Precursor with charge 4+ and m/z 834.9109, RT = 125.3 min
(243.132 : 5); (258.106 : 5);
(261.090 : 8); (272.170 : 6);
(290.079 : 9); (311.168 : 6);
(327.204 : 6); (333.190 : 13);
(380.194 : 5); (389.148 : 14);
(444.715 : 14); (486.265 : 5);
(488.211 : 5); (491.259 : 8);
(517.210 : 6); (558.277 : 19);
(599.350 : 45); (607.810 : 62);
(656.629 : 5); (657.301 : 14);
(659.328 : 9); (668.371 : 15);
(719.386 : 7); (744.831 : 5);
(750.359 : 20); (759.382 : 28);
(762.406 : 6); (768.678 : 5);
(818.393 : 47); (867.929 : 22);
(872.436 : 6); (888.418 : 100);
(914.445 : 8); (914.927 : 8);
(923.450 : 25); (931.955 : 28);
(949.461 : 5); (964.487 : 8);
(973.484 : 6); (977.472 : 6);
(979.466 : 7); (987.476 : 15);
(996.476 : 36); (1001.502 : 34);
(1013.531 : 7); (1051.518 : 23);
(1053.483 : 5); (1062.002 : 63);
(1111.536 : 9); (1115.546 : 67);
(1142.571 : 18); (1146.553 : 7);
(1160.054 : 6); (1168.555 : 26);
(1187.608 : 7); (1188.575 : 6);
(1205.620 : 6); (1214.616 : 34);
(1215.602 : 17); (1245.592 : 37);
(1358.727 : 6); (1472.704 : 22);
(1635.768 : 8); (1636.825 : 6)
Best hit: RLDTLC[Carbamidomethyl]ELNVMEQVYNLGHSTIMQSAWK (0.99)
Chemical formula: C144H230N40O45S3 | Calculated mass: 3335.6101 Da | Share of listed intensity explained: 81% | Bond coverage: 19 of 27 | Organism: Escherichia coli | Observed mass: 3335.614 Da
Peak labels:
243.132: int. EL
258.106: int. EQ
261.090: int. ME
290.079: int. C[Carbamidomethyl]E
333.190: y2
380.194: b6^2
389.148: int. MEQ
444.715: b7^2
486.265: b4
488.211: int. VMEQ
491.259: y4
558.277: b9^2
599.350: b5
607.810: b10^2
750.359: y6
759.382: b6
818.393: y14^2
867.929: y15^2
888.418: b7
923.450: y16-NH3^2
931.955: y16^2
949.461: b24^3
964.487: y8
987.476: y17-H2O^2
996.476: y17^2
1001.502: b8
1051.518: y9
1053.483: y18-NH3^2
1062.002: y18^2
1111.536: y19^2
1115.546: b9
1160.054: y20-NH3^2
1168.555: y20^2
1188.575: y10
1214.616: b10
1245.592: y11
1472.704: y13
1635.768: y14

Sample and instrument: Species in the dataset: Escherichia coli and Bacillus subtilis subsp. subtilis 6051-HGW. Benchmark for protein-based stable isotope probing: Escherichia coli and Bacillus subtilis pure cultures were grown to saturation labeling with glucose in which 0 to 10% was replaced by single-carbon labeled 13C2 glucose (eight levels, triplicate cultures). Proteomes were measured to test algorithms estimating 13C content of peptides. Conditions of this sample: strain: K12; material: cells; medium: M9 minimal medium with glucose; treatment: glucose-2-13C labeling; dose: 0% 13C2 glucose (natural abundance). Enzymatic digestion was performed using trypsin. Run on Q Exactive Plus, fragmented with HCD.